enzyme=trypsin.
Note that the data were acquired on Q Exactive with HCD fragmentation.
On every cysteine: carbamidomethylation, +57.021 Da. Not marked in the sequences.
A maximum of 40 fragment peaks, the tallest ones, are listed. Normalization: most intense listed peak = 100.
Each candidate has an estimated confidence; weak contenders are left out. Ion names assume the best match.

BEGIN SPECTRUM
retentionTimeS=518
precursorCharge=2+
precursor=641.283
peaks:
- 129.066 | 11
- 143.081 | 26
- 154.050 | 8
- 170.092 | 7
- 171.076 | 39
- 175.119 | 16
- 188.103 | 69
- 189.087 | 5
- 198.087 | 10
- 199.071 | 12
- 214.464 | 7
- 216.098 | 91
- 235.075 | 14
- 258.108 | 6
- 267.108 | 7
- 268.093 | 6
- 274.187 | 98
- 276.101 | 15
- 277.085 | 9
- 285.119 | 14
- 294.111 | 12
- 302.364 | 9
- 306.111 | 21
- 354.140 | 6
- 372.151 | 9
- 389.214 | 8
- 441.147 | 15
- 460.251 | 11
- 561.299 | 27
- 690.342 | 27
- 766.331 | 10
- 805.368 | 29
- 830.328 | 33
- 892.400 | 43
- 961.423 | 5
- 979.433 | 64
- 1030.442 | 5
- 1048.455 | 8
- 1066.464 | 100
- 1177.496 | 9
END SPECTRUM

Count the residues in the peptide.
12 residues long.

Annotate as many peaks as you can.
171.076 = TS-H2O internal; 175.119 = y1; 188.103 = a2; 189.087 = TS internal; 198.087 = b2-H2O; 199.071 = b2-NH3; 216.098 = b2; 274.187 = y2; 285.119 = b3-H2O; 372.151 = b4-H2O; 389.214 = y3; 460.251 = y4; 561.299 = y5; 690.342 = y6; 805.368 = y7; 892.400 = y8; 961.423 = y9-H2O; 979.433 = y9; 1048.455 = y10-H2O; 1066.464 = y10

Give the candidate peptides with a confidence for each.
NTSSSDETADVR - near certain, 99%

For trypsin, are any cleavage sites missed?
None.

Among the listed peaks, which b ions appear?
b2.

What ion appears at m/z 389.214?
The peak at m/z 389.214 is y3: the last 3 residues (DVR), charge 1+.

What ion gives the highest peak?
Peak at m/z 1066.464, assigned y10: the last 10 residues (SSSDETADVR), charge 1+.